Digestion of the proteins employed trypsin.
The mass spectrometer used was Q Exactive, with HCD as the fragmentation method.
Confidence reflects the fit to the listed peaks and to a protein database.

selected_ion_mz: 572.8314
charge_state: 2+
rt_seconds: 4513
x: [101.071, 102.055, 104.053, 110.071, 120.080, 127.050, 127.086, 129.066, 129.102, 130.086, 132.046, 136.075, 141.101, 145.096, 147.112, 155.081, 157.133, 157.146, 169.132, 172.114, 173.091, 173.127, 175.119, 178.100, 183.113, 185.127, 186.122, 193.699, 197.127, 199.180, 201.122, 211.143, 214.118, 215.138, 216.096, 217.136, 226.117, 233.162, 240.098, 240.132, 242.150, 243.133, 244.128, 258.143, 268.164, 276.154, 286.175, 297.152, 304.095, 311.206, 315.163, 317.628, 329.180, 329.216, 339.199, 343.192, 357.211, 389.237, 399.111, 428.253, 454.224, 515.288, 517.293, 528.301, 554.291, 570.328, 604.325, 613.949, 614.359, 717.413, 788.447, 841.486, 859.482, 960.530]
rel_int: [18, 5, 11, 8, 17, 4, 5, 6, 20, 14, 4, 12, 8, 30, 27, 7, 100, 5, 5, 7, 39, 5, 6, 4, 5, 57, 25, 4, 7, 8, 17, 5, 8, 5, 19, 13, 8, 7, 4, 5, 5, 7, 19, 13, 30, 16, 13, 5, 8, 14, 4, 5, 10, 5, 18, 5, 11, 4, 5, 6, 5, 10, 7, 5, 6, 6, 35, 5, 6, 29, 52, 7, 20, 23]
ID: ALTAALSQIEK
Est. probability: 99%
Modifications: none; Elemental formula: C50H89N13O17; Calculated mass: 1143.6499 Da; Precursor error: -1.5 ppm; Observed mass: 1143.648 Da; Stretches of unproven order: A1-L2
Peak labels: 147.112 y1; 276.154 y2; 389.237 y3; 517.293 y4; 604.325 y5; 717.413 y6; 788.447 y7; 859.482 y8; 960.530 y9; 185.127 b2; 286.175 b3; 357.211 b4; 129.102 y1-18; 130.086 y1-17; 258.143 y2-18; 528.301 y10-18^2+; 268.164 b3-18; 339.199 b4-18; 157.133 a2; 329.216 a4; 145.096 int. TA-28; 155.081 int. TA-18; 173.091 int. TA; 173.127 int. LS-28; 183.113 int. LS-18; 197.127 int. LT-18; 201.122 int. LS; 215.138 int. LT; 216.096 int. SQ; 226.117 int. TAA-18; 242.150 int. QI; 243.133 int. IE; 244.128 int. TAA; 329.180 int. LSQ; 101.071 immonium Q; 102.055 immonium E